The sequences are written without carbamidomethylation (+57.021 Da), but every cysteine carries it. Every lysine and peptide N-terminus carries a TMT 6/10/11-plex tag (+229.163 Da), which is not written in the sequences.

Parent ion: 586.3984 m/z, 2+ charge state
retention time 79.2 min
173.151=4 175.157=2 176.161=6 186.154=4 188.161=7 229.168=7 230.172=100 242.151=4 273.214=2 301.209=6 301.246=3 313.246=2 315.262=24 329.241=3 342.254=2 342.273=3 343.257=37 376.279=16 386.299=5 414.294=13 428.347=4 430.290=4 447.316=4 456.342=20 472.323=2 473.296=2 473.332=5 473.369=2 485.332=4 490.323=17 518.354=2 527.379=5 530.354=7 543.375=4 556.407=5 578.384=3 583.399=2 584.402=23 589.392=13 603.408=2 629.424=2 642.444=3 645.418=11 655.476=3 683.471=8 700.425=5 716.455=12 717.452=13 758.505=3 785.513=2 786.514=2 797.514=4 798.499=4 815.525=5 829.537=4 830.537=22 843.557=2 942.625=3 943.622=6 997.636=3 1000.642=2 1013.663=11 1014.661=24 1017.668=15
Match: VTLVGPK [0.90]
Explained intensity: 27%
Cleavages seen: 6 of 6
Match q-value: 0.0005
Order not fixed by the main ion series: none
Marked peaks:
230.172: tag ion
301.246: a1
329.241: b1
376.279: y1
430.290: b2
473.332: y2
530.354: y3
543.375: b3
629.424: y4
642.444: b4
843.557: y6

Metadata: This one is from Desulfitobacterium hafniense DCB-2. Recorded for this sample: strain: DCB-2; material: cells; extract: OFF-Gel peptide fraction; fraction: 12. The sample was digested using trypsin. Spectra were acquired by HCD fragmentation; the instrument was Orbitrap Fusion Lumos.